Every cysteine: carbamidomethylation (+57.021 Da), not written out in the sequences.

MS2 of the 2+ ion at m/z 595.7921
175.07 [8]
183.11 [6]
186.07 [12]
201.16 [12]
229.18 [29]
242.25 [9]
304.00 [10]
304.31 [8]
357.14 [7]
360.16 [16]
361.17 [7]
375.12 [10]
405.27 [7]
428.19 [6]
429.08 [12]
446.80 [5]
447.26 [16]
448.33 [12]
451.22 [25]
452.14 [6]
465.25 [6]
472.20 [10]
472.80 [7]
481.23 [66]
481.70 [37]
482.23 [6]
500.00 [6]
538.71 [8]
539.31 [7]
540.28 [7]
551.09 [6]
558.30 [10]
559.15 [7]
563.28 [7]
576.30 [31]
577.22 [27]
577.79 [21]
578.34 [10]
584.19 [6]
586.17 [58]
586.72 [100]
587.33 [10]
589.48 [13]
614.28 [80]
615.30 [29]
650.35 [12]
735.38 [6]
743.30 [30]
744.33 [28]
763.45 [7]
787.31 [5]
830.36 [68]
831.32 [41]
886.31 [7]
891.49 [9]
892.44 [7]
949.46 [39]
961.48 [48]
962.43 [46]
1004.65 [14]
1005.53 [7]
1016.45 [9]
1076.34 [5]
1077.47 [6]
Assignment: LQDALNMTER
Certainty: 0.90
Modifications: none; Elemental formula: C48H83N15O18S; Monoisotopic mass: 1189.5761 Da; Mass error: -5.4 ppm; Bond coverage: 8 of 9; Protein match: HECT-type E3 ubiquitin transferase (AB1Y20_001964, A0AB34J6L7); Protein positions: 820-829; Taxon: Prymnesium parvum; Observed mass: 1189.570 Da; Stretches of unproven order: N6-M7
Fragment annotation:
175.07: y1
242.25: b2
304.00: y2
357.14: b3
405.27: y3
428.19: b4
539.31: y9++
586.72: prec-H2O++
650.35: y5
763.45: y6
949.46: y8
1016.45: b9
1077.47: y9

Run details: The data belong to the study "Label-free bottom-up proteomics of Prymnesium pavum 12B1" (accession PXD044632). This sample is of Prymnesium parvum origin. Sample conditions: strain: 12B1; material: lyophilized cell pellet; extract: tryptic peptides (urea/SDS lysate). Proteolysis: trypsin. Fragmentation by CID; spectra measured on Orbitrap Fusion. The fragment scans are low resolution (about ±0.5 m/z).